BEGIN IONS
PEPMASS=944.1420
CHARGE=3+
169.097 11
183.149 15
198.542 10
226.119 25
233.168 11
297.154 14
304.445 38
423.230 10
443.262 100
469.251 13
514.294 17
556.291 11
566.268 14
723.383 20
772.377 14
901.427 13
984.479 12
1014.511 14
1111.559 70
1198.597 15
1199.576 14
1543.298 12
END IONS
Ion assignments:
443.262,y4
514.294,y5 +A
772.377,y7 +EE
901.427,y8 +E
1014.511,y9 +L
1111.559,y10 +P
556.291,y10^2+
1198.597,y11 +S
169.097,AP internal
226.119,PQ internal
297.154,APQ internal
Ranking:
  LSAQGQAISVVGSLSSM(ox)SPLEEEAPQAK | 90%
PTMs: oxidation on M17; Theoretical neutral mass: 2829.4066 Da; Precursor error: -0.9 ppm; Bonds covered: 7 of 27; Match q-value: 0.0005; Protein: Symplekin (SYMPK, Q92797); Protein positions: 493-520; Precursor neutral mass: 2829.404 Da; Residues whose order the peaks leave open: L1-M17, P25-K28

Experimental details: The biological material was derived from Homo sapiens. Experimental condition: material: cells; extract: streptavidin pull-down of biotinylated proteins. The digestion used trypsin. Instrument used: Q Exactive HF. Peaks come from MaxQuant's processed lists, in which most multiply charged fragments are given as 1+.